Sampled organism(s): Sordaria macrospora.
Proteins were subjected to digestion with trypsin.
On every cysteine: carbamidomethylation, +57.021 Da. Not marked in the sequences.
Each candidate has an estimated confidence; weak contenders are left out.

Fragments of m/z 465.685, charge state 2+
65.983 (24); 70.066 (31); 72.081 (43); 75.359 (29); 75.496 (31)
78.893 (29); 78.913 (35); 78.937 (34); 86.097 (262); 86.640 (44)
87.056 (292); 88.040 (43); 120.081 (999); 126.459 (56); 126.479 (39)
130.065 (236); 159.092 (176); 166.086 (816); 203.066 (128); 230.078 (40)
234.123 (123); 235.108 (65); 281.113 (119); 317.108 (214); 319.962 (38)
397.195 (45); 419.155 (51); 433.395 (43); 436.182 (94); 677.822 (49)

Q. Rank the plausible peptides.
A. SDNFWDF
Certainty: 95%

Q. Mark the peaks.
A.
m/z 166.086: y1+
m/z 281.113: y2+
m/z 203.066: b2+
m/z 317.108: b3+
m/z 230.078: int DN
m/z 87.056: imm(N)
m/z 88.040: imm(D)
m/z 120.081: imm(F)
m/z 159.092: imm(W)

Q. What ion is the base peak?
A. m/z 120.081 is identified as imm(F), representing the immonium ion of phenylalanine.

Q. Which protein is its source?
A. Uncharacterized protein (SMACR_04858, A0A8S9A0I2), residues 647 to 653.

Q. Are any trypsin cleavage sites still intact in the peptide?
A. Zero missed sites.